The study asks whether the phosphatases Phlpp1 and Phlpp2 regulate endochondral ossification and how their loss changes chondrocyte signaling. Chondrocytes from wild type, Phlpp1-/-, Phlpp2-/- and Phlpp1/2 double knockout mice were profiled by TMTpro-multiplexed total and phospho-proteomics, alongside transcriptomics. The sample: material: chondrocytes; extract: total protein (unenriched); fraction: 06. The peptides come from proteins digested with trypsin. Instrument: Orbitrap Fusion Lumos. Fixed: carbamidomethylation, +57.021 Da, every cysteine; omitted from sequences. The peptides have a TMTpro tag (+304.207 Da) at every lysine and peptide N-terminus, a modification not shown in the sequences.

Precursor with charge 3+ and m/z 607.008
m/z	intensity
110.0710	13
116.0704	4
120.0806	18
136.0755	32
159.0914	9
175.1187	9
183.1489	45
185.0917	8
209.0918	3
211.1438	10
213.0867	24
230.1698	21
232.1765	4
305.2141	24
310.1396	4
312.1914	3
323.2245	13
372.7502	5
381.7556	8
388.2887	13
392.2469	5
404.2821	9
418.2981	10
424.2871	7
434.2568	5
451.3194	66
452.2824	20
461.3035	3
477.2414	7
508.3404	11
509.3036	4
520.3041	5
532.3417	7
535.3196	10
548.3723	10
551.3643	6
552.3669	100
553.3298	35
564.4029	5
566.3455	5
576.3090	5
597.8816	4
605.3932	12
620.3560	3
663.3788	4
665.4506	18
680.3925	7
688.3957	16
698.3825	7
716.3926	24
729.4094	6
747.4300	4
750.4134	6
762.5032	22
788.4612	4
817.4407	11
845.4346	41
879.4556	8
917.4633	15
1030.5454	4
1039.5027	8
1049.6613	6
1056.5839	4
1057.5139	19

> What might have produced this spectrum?
FTYEPDPITK [firm]

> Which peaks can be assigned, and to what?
{"y2": 552.3669, "y1": 451.3194, "PI-CO internal": 183.1489, "b4": 845.4346, "b2": 553.3298, "immonium Y": 136.0755, "tag ion": 305.2141, "b3": 716.3926, "PD internal": 213.0867, "y4": 762.5032, "b1": 452.2824, "b6": 1057.5139, "immonium F": 120.0806, "y3": 665.4506, "a3": 688.3957, "a4": 817.4407, "b2-H2O": 535.3196, "PI internal": 211.1438, "PD-CO internal": 185.0917, "y4++": 381.7556, "b6-H2O": 1039.5027, "b3-H2O": 698.3825, "a1": 424.2871, "y4-H2O++": 372.7502, "PDP internal": 310.1396, "PIT internal": 312.1914}